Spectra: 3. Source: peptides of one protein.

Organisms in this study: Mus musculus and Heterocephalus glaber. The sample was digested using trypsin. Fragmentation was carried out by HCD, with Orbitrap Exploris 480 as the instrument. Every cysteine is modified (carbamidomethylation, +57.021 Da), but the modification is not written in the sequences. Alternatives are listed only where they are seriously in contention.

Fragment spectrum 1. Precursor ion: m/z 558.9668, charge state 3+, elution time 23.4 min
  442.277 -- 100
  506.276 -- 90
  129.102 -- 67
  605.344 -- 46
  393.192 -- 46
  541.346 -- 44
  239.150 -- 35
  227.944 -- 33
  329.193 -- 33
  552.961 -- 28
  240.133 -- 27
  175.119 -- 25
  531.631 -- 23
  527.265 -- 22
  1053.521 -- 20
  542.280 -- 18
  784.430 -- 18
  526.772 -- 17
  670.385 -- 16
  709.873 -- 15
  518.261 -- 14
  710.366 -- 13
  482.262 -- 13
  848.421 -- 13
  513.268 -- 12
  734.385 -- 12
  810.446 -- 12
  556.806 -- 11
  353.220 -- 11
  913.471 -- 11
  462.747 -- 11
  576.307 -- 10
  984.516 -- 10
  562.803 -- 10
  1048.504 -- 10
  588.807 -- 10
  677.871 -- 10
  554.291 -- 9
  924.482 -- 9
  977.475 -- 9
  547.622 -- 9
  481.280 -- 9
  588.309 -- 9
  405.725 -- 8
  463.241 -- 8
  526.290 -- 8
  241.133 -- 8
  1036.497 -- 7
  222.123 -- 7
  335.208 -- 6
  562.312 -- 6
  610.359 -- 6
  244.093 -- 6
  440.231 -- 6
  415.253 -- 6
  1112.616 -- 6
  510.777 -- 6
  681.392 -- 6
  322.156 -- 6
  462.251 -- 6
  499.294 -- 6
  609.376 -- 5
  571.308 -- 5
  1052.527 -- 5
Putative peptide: QKLEKAENEVLAM(+15.99)R
Chance of being right: 0.99
What each peak is:
175.119: y1
322.156: y2
393.192: y3
506.276: y4
605.344: y5
734.385: y6
848.421: y7
977.475: y8
1048.504: y9
588.807: y10^2
709.873: y12^2
499.294: b4
329.193: y3-64
442.277: y4-64
541.346: y5-64
588.309: y5-17
670.385: y6-64
784.430: y7-64
913.471: y8-64
984.516: y9-64
556.806: y10-64^2
677.871: y12-64^2
239.150: b2-18
240.133: b2-17
353.220: b3-17
481.280: b4-18
482.262: b4-17
609.376: b5-18
610.359: b5-17
681.392: b6-17
810.446: b7-17
405.725: b7-17^2
924.482: b8-17
462.251: b8-18^2
462.747: b8-17^2
1052.527: b9-18
1053.521: b9-17
526.772: b9-18^2
527.265: b9-17^2
576.307: b10-18^2
552.961: parent-18^3
244.093: int EN

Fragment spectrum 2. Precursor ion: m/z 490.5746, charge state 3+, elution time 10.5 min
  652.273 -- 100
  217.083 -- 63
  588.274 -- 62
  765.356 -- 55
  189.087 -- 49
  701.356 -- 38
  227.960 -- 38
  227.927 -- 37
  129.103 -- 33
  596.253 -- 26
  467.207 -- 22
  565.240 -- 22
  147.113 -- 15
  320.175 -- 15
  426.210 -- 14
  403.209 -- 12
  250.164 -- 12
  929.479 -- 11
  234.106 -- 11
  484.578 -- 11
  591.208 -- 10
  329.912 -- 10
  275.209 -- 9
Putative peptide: RYM(+15.99)EENDQLKK
Chance of being right: 0.99
What each peak is:
147.113: y1
275.209: y2
320.175: b2
467.207: b3
234.106: b3^2
596.253: b4
129.103: y1-18
250.164: y4-17^2
403.209: b3-64
484.578: parent-18^3

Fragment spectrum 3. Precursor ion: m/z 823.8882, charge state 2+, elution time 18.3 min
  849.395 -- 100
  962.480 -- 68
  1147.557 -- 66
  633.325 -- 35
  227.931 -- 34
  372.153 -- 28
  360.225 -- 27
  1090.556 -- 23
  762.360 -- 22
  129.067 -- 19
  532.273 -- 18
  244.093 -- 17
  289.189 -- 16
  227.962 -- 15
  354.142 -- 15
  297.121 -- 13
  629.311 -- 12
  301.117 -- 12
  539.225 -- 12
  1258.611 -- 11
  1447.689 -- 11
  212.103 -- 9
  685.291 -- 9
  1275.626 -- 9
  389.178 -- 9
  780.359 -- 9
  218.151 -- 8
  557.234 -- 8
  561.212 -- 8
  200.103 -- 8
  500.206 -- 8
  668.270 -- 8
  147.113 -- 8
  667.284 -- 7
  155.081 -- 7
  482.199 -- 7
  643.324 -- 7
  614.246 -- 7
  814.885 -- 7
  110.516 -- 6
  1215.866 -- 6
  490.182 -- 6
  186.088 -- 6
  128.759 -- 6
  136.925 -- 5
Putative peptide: GAAGDQGQLSETGDAAAK
Chance of being right: 0.99
What each peak is:
147.113: y1
218.151: y2
289.189: y3
360.225: y4
532.273: y6
633.325: y7
762.360: y8
849.395: y9
962.480: y10
1090.556: y11
1147.557: y12
1275.626: y13
1447.689: y15
129.067: b2
200.103: b3
372.153: b5
500.206: b6
557.234: b7
685.291: b8
1258.611: y13-17
629.311: y13-18^2
354.142: b5-18
482.199: b6-18
539.225: b7-18
667.284: b8-18
668.270: b8-17
780.359: b9-18
814.885: parent-18^2
186.088: int QG
244.093: int DQ
301.117: int GDQ

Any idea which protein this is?
B-cell receptor-associated protein (Bcap31, A0AAX6SFM9, Heterocephalus glaber).

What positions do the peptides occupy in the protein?
RYMEENDQLKK (171-181), GAAGDQGQLSETGDAAAK (182-199), QKLEKAENEVLAMR (223-236).

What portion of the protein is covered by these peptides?
43 of its 269 residues (16%).